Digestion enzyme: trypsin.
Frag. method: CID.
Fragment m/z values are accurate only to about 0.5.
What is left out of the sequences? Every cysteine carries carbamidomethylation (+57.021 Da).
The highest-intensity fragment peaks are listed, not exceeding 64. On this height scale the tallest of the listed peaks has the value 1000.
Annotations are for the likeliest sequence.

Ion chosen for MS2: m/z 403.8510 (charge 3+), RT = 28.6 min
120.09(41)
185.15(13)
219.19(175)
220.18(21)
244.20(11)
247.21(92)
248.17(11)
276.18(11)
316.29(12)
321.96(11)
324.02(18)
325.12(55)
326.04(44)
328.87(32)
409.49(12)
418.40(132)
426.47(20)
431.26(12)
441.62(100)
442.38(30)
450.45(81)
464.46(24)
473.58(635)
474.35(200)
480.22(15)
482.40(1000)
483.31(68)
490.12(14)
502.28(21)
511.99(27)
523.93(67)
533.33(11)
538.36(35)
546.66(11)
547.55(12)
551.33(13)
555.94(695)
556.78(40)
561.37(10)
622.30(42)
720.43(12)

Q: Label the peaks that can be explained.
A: F immonium = 120.09, a2 = 219.19, b2 = 247.21, y5++ = 325.12, y7++ = 418.40, y8++ = 482.40, y4 = 502.28, y9++ = 555.94

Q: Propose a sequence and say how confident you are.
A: VFQDAM[+15.9949]AHM[+15.9949]K
Est. probability: 0.99

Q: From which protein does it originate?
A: Phosphate-specific transport system accessory protein PhoU (B9G79_13525, A0A1Z3NAQ3, Bdellovibrio bacteriovorus), residues 163 to 172.